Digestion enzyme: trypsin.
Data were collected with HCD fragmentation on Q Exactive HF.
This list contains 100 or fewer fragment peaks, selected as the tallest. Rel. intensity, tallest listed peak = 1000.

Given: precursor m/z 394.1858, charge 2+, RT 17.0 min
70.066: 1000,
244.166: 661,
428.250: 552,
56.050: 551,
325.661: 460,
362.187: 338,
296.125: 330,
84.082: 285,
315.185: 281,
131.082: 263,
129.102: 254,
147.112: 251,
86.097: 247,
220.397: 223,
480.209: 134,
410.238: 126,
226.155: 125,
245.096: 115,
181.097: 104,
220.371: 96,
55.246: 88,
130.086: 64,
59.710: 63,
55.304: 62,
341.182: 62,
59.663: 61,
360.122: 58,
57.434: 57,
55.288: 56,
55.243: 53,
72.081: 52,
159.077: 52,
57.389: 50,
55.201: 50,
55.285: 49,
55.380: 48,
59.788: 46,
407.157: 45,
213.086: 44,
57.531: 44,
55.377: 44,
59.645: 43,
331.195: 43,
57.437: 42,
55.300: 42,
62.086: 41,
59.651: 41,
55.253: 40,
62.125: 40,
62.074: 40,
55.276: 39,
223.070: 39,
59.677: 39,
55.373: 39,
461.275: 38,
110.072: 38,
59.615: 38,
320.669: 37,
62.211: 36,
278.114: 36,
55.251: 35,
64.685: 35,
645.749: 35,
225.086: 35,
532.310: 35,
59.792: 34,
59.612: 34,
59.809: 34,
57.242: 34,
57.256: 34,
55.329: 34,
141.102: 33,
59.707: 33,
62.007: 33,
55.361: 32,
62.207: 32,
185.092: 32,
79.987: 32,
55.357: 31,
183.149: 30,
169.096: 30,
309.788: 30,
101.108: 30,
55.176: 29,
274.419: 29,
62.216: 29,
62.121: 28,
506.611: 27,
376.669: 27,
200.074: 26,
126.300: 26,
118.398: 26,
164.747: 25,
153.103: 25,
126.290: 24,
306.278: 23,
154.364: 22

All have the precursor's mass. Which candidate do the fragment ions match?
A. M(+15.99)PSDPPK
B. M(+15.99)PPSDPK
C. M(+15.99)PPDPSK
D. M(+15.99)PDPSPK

Option D, M(+15.99)PDPSPK. b and y ions matched: 4 for A, 4 for B, 4 for C and 7 for D.

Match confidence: 99%
Identified fragments:
- y1, 147.112
- y2, 244.166
- y3, 331.195
- y4, 428.250
- y6++, 320.669
- b2, 245.096
- b3, 360.122
- y1-H2O, 129.102
- y1-NH3, 130.086
- y2-H2O, 226.155
- y4-H2O, 410.238
- b2-CH4SO, 181.097
- b3-CH4SO, 296.125
- b5-CH4SO, 480.209
- precursor-CH4SO++, 362.187
- imm. P, 70.066
- imm. K-NH3, 84.082
- imm. K, 101.108